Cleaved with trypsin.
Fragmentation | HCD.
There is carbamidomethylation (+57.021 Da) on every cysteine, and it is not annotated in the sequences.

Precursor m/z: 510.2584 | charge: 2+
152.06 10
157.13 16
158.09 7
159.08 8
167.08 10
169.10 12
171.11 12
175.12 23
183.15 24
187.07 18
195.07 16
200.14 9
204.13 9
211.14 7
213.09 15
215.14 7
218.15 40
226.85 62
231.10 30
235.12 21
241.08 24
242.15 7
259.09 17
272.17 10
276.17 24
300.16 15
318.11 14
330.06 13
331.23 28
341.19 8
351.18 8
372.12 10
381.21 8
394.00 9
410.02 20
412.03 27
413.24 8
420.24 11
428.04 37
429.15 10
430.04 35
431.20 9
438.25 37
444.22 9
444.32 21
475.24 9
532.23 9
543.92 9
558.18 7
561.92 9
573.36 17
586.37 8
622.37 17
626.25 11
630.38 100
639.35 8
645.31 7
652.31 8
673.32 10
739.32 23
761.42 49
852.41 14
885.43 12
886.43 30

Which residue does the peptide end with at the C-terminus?
K = lysine.

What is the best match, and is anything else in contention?
1. EEMGEILAK | 99%

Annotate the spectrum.
- y2-H2O, 200.14
- y2, 218.15
- a2, 231.10
- b2-H2O, 241.08
- b2, 259.09
- internal GEI, 300.16
- internal EMG, 318.11
- y3, 331.23
- b3-H2O, 372.12
- y7 2+, 381.21
- internal GEIL, 413.24
- b4-H2O, 429.15
- internal MGEI, 431.20
- y4, 444.32
- b5-H2O, 558.18
- y5, 573.36
- y6, 630.38
- y7, 761.42